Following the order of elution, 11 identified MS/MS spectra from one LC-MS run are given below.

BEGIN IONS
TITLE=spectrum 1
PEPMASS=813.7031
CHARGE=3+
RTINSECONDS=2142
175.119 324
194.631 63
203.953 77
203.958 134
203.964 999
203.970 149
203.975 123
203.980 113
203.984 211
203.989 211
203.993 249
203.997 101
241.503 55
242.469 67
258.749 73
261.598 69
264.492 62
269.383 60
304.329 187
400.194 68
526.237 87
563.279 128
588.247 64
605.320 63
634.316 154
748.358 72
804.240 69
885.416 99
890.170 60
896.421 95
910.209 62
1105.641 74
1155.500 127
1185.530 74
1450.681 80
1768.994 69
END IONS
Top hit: ERNNPGLDDSGVANDHNASSVDR, 0.90
Intensity explained: 24% | Bonds covered: 9 of 22 | Precursor neutral mass: 2438.087 Da | Order taken from the database: E1-N3, N4-D8, D9-G11, A13-D15, S19-D22
Peak labels: 175.119 [y1], 400.194 [b3], 563.279 [y5], 634.316 [y6], 748.358 [y7], 885.416 [y8], 896.421 [b8], 1155.500 [b11], 1185.530 [y11]

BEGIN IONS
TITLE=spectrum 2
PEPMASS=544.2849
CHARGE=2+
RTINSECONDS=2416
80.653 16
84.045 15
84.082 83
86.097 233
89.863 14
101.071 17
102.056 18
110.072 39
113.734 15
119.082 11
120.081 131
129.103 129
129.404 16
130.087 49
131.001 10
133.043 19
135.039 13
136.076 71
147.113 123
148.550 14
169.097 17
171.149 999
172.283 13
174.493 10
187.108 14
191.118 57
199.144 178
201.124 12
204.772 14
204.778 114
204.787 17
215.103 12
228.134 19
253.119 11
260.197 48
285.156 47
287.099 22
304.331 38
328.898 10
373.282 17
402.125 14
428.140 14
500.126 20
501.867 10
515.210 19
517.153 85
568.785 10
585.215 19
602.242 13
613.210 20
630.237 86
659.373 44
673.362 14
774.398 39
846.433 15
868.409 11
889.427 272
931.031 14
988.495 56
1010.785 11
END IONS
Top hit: VVDDDGNIIK, 0.99
Intensity explained: 69% | Bonds covered: 7 of 9 | Precursor neutral mass: 1086.555 Da | Order taken from the database: D5-N7
Peak labels: 84.082 [imm(K-NH3)], 86.097 [imm(L/I)], 129.103 [y1-H2O], 130.087 [y1-NH3], 147.113 [y1], 171.149 [a2], 187.108 [int(VD-CO)], 199.144 [b2], 215.103 [int(VD)], 228.134 [int(NI)], 260.197 [y2], 285.156 [int(GNI)], 287.099 [int(DGN)], 373.282 [y3], 402.125 [int(DDGN)], 659.373 [y6], 774.398 [y7], 889.427 [y8], 988.495 [y9]

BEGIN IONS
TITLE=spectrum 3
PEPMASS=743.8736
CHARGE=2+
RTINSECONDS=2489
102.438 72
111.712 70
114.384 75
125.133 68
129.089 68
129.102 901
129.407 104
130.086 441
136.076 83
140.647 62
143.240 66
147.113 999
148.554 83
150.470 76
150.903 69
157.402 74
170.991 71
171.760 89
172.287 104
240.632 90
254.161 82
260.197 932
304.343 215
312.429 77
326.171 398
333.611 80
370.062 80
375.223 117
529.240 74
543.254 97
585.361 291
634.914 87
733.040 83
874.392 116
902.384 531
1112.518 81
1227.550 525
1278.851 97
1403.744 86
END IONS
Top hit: RPSSDTEEPIDLK, 0.99
Intensity explained: 71% | Bonds covered: 6 of 12 | Precursor neutral mass: 1485.733 Da | Order taken from the database: R1-P2, S3-D5, T6-E8, P9-I10
Peak labels: 129.102 [y1-H2O], 130.086 [y1-NH3], 147.113 [y1], 254.161 [b2], 260.197 [y2], 326.171 [int(PID)], 375.223 [y3], 543.254 [b5], 585.361 [y5], 874.392 [a8], 902.384 [b8], 1112.518 [b10], 1227.550 [b11]

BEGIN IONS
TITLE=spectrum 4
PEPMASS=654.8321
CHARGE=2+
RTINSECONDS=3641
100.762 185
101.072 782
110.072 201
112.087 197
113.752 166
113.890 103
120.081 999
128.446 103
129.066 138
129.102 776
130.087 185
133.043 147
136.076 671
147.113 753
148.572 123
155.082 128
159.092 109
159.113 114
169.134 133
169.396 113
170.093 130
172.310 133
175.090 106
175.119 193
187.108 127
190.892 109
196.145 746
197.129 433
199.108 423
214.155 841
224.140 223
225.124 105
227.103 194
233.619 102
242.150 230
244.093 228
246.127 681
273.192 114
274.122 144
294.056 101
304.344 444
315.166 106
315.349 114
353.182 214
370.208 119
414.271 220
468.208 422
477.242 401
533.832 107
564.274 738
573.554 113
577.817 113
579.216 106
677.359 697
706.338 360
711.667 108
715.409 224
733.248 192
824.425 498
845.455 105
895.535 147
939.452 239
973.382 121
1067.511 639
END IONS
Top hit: QIQDFLSGSASR, 0.99
Intensity explained: 43% | Bonds covered: 7 of 11 | Precursor neutral mass: 1307.650 Da | Order taken from the database: Q1-I2, G8-S11
Peak labels: 101.072 [a1], 112.087 [imm(R-NH3)], 120.081 [imm(F)], 175.119 [y1], 214.155 [a2], 224.140 [b2-H2O], 225.124 [b2-NH3], 242.150 [b2], 244.093 [int(QD)], 353.182 [b3-NH3], 370.208 [b3], 468.208 [b4-NH3], 477.242 [y5], 564.274 [y6], 677.359 [y7], 824.425 [y8], 939.452 [y9], 1067.511 [y10]

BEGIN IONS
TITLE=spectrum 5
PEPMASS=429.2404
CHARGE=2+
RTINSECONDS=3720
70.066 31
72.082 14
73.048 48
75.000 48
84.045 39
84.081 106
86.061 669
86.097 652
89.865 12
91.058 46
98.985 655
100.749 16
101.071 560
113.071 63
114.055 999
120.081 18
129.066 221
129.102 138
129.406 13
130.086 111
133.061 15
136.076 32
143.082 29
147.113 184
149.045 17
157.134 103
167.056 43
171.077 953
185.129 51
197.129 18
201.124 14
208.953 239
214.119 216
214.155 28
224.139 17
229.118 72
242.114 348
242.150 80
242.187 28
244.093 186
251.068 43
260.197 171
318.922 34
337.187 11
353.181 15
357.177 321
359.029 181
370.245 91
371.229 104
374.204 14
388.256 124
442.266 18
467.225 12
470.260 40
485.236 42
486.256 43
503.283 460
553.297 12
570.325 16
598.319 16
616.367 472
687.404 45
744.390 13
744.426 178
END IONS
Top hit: [+42.0106]-AGALDQLK, 0.99
Intensity explained: 82% | Bonds covered: 7 of 7 | Precursor neutral mass: 856.466 Da | Order taken from the database: none
Peak labels: 84.045 [imm(Q-NH3)], 84.081 [imm(K-NH3)], 86.061 [a1], 86.097 [imm(L/I)], 101.071 [imm(Q)], 114.055 [b1], 129.066 [int(GA)], 129.102 [y1-H2O], 130.086 [y1-NH3], 143.082 [a2], 147.113 [y1], 157.134 [int(AL-CO)], 171.077 [b2], 185.129 [int(AL)], 201.124 [int(LD-CO)], 214.119 [a3], 214.155 [int(QL-CO)], 229.118 [int(LD)], 242.114 [b3], 242.150 [int(QL)], 242.187 [y2-H2O], 244.093 [int(DQ)], 260.197 [y2], 337.187 [b4-H2O], 357.177 [int(LDQ)], 370.245 [y3-H2O], 371.229 [y3-NH3], 388.256 [y3], 470.260 [int(LDQL)], 486.256 [y4-NH3], 503.283 [y4], 616.367 [y5], 687.404 [y6], 744.426 [y7]

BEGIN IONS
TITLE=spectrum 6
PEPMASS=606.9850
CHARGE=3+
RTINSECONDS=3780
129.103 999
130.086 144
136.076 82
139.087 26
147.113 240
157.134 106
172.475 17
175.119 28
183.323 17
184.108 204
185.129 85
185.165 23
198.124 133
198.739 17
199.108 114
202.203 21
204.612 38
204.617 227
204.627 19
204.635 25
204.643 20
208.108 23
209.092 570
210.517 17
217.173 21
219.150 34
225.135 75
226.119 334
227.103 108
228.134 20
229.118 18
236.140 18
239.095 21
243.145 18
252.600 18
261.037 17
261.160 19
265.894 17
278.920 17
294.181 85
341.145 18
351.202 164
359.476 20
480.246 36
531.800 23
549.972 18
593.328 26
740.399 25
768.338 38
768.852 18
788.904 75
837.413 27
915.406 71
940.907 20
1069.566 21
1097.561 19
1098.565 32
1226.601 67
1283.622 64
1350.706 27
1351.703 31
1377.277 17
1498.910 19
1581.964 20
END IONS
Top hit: NKPEPIREDFIEGFK, 0.99
Intensity explained: 47% | Bonds covered: 8 of 14 | Precursor neutral mass: 1817.933 Da | Order taken from the database: N1-K2, P3-E4, P5-D9
Peak labels: 129.103 [y1-H2O], 130.086 [y1-NH3], 147.113 [y1], 225.135 [b2-H2O], 226.119 [b2-NH3], 243.145 [b2], 294.181 [y2], 351.202 [y3], 480.246 [y4], 593.328 [y5], 740.399 [y6], 788.904 [y13^2], 837.413 [y7-H2O], 1350.706 [y11], 1351.703 [y11 M+1]

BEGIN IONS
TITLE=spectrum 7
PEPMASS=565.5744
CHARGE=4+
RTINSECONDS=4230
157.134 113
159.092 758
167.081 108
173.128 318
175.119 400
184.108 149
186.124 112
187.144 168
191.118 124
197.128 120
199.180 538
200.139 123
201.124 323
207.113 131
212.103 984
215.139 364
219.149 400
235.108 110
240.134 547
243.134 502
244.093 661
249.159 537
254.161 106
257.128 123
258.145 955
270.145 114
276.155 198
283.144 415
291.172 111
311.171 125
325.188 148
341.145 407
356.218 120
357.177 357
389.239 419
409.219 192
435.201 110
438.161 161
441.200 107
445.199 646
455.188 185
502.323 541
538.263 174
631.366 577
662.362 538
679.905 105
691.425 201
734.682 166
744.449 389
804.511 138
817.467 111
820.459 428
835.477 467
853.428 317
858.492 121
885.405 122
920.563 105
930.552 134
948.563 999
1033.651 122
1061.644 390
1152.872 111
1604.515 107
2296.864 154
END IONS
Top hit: EKPRPAGVLIPNENIELLEK, 0.99
Intensity explained: 41% | Bonds covered: 10 of 19 | Precursor neutral mass: 2258.268 Da | Order taken from the database: E1-K2, P3-V8, P11-E13, E19-K20
Peak labels: 240.134 [b2-H2O], 258.145 [b2], 276.155 [y2], 325.188 [int(IPN)], 341.145 [int(PNE)], 356.218 [int(IEL)], 357.177 [int(ENI)], 389.239 [y3], 455.188 [int(PNEN)], 502.323 [y4], 631.366 [y5], 662.362 [b6-NH3], 744.449 [y6], 817.467 [b8-H2O], 835.477 [b8], 858.492 [y7], 920.563 [a9], 930.552 [b9-H2O], 948.563 [b9], 1033.651 [a10], 1061.644 [b10]

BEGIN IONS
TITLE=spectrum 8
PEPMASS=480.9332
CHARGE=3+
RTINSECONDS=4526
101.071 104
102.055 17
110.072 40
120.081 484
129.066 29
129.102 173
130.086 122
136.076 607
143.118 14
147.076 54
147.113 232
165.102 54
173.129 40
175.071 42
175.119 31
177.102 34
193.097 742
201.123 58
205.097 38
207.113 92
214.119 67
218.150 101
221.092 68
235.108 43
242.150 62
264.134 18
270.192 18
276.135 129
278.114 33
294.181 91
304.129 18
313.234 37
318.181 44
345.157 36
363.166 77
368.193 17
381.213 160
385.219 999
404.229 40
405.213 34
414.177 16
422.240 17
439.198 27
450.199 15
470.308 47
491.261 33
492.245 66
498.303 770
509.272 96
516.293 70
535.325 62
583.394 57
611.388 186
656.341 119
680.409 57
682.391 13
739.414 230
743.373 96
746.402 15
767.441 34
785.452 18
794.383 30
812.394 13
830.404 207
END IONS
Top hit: RLDILSSFQYAK, 0.99
Intensity explained: 73% | Bonds covered: 10 of 11 | Precursor neutral mass: 1439.778 Da | Order taken from the database: R1-L2
Peak labels: 101.071 [imm(Q)], 120.081 [imm(F)], 129.102 [y1-H2O], 130.086 [y1-NH3], 136.076 [imm(Y)], 147.076 [int(SS-CO)], 147.113 [y1], 175.071 [int(SS)], 201.123 [y2-NH3], 207.113 [int(SF-CO)], 218.150 [y2], 235.108 [int(SF)], 270.192 [b2], 276.135 [int(FQ)], 345.157 [int(SFQ-H2O)], 363.166 [int(SFQ)], 368.193 [b3-NH3], 381.213 [y3], 385.219 [b3], 439.198 [int(FQY)], 450.199 [int(SSFQ)], 470.308 [a4], 491.261 [y4-H2O], 492.245 [y4-NH3], 498.303 [b4], 509.272 [y4], 583.394 [a5], 611.388 [b5], 656.341 [y5], 680.409 [b6-H2O], 743.373 [y6], 767.441 [b7-H2O], 785.452 [b7], 812.394 [y7-H2O], 830.404 [y7]

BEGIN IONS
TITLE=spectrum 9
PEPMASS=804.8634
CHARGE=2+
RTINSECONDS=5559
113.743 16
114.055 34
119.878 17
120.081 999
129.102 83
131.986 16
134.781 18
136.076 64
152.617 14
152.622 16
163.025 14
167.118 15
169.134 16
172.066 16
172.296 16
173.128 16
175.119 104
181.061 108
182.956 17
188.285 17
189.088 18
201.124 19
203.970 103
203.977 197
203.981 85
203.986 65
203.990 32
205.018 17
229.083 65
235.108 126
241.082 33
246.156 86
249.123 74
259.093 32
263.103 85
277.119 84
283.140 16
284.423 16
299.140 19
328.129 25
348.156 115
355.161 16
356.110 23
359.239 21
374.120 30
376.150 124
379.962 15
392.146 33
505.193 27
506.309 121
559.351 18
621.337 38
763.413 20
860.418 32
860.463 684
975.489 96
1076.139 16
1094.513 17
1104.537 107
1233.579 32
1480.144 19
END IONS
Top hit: [+42.0106]-ADFEEDPAADFLAR, 0.99
Intensity explained: 73% | Bonds covered: 12 of 13 | Precursor neutral mass: 1607.712 Da | Order taken from the database: none
Peak labels: 114.055 [b1], 120.081 [imm(F)], 175.119 [y1], 229.083 [b2], 235.108 [int(DF-CO)], 241.082 [int(EE-H2O)], 246.156 [y2], 249.123 [int(FE-CO)], 259.093 [int(EE)], 263.103 [int(DF)], 277.119 [int(FE)], 348.156 [a3], 355.161 [int(DPAA)], 356.110 [int(EED-H2O)], 359.239 [y3], 374.120 [int(EED)], 376.150 [b3], 392.146 [int(DFE)], 505.193 [b4], 506.309 [y4], 621.337 [y5], 763.413 [y7], 860.463 [y8], 975.489 [y9], 1104.537 [y10], 1233.579 [y11]

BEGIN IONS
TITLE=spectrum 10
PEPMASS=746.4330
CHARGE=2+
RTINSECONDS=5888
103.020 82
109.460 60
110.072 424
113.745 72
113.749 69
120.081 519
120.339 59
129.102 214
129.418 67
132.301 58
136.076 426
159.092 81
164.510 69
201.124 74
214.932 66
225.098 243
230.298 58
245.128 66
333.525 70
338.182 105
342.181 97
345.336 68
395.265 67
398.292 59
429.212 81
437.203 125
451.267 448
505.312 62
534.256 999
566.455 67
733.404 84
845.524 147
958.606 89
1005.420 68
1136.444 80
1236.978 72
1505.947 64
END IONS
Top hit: HSLIPVVVIPPFSS, 0.90
Intensity explained: 63% | Bonds covered: 6 of 13 | Precursor neutral mass: 1490.851 Da | Order taken from the database: H1-S2, P5-V8, P11-S14
Peak labels: 110.072 [imm(H)], 120.081 [imm(F)], 201.124 [int(SL)], 225.098 [b2], 245.128 [int(PF)], 338.182 [b3], 342.181 [int(PPF)], 395.265 [int(PVVV)], 429.212 [int(PPFS)], 437.203 [y4], 451.267 [b4], 534.256 [y5], 845.524 [b8], 958.606 [b9]

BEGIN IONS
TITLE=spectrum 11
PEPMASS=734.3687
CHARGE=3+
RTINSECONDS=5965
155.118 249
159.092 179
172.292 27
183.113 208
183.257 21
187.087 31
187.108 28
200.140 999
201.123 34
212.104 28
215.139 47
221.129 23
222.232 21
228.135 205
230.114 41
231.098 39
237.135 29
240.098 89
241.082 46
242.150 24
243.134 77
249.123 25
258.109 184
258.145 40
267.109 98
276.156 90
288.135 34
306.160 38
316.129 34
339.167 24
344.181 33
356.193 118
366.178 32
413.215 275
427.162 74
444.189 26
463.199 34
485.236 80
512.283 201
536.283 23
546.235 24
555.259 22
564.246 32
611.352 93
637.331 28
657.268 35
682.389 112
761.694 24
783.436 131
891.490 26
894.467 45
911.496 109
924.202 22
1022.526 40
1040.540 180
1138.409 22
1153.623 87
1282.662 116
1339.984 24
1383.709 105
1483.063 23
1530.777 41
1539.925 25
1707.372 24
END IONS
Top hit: NIQEWFTEIEQTAVVHEK, 0.99
Intensity explained: 79% | Bonds covered: 15 of 17 | Precursor neutral mass: 2200.084 Da | Order taken from the database: N1-I2, E17-K18
Peak labels: 159.092 [imm(W)], 200.140 [a2], 212.104 [int(QT-H2O)], 215.139 [int(EI-CO)], 221.129 [int(FT-CO)], 228.135 [b2], 230.114 [int(QT)], 231.098 [int(TE)], 237.135 [int(VH)], 240.098 [int(QE-H2O)], 242.150 [int(IQ)], 243.134 [int(EI)], 249.123 [int(FT)], 258.109 [int(QE)], 258.145 [y2-H2O], 267.109 [int(HE)], 276.156 [y2], 288.135 [int(EW-CO)], 316.129 [int(EW)], 339.167 [b3-NH3], 344.181 [int(TEI)], 356.193 [b3], 366.178 [int(VHE)], 413.215 [y3], 444.189 [int(QEW)], 463.199 [int(EWF)], 485.236 [b4], 512.283 [y4], 564.246 [int(EWFT)], 611.352 [y5], 682.389 [y6], 783.436 [y7], 894.467 [y8-NH3], 911.496 [y8], 1022.526 [y9-H2O], 1040.540 [y9], 1153.623 [y10], 1282.662 [y11], 1383.709 [y12], 1530.777 [y13]

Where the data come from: Digest: trypsin. Measured on Q Exactive.